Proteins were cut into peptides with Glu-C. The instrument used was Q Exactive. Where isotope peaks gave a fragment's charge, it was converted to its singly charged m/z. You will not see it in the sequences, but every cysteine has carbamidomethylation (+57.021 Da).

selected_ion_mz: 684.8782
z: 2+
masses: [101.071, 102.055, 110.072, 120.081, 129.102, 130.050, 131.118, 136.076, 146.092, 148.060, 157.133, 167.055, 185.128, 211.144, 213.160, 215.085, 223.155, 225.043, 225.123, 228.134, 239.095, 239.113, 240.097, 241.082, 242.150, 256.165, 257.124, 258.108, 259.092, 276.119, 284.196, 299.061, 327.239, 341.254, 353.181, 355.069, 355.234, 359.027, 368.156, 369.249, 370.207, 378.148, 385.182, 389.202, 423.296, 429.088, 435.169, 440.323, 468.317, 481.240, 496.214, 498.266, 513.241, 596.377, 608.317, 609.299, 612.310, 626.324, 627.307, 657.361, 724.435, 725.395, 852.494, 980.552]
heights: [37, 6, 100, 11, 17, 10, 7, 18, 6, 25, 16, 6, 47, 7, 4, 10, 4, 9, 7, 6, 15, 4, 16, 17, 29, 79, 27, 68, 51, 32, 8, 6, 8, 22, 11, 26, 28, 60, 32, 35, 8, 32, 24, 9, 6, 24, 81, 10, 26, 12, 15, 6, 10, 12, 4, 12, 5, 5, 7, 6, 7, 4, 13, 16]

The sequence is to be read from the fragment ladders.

The 2+ precursor at m/z 684.8782 corresponds to a neutral mass of 1367.742 Da.

The y-ion series, read from the C-terminus, with a start of 19.018 (water plus a proton):
y1 148.060: +129.042 = E
y2 276.119: +128.059 = Q
y3 389.202: +113.083 = L/I
Last y ion to MH+: 979.55 = a gap (residues unknown)

Stepping through the b ions from the N-terminus, beginning from a proton (1.007):
b2 185.128: +184.121 = perhaps A + L/I (order unknown)
b3 256.165: +71.037 = A
b4 369.249: +113.084 = L/I
b5 468.317: +99.068 = V
b6 596.377: +128.060 = Q
b7 724.435: +128.058 = Q
b8 852.494: +128.059 = Q
b9 980.552: +128.058 = Q
From the last b ion up to MH+ less water: 370.19 = a gap (residues unknown)

Reading, N- to C-terminus: [184.121]ALVQQQQLQE (unresolved stretches are given as masses). I and L are not distinguished.

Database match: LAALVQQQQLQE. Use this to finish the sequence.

LA accounts for the 184.121 gap (calc. 184.121).
Whole peptide: calculated 1367.741 Da, measured 1367.742.

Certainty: high, 99%
Annotation:
- Imm-Q, 101.071
- Imm-E, 102.055
- y1-H2O+, 130.050
- y1+, 148.060
- a2+, 157.133
- b2+, 185.128
- b3+, 256.165
- y2-H2O+, 258.108
- y2-NH3+, 259.092
- y2+, 276.119
- ALV internal, 284.196
- a4+, 341.254
- AALV internal, 355.234
- b4+, 369.249
- QQL internal, 370.207
- QQQ internal, 385.182
- y3+, 389.202
- a5+, 440.323
- b5+, 468.317
- QQQL internal, 498.266
- QQQQ internal, 513.241
- b6+, 596.377
- y5-H2O+, 627.307
- b7+, 724.435
- b8+, 852.494
- b9+, 980.552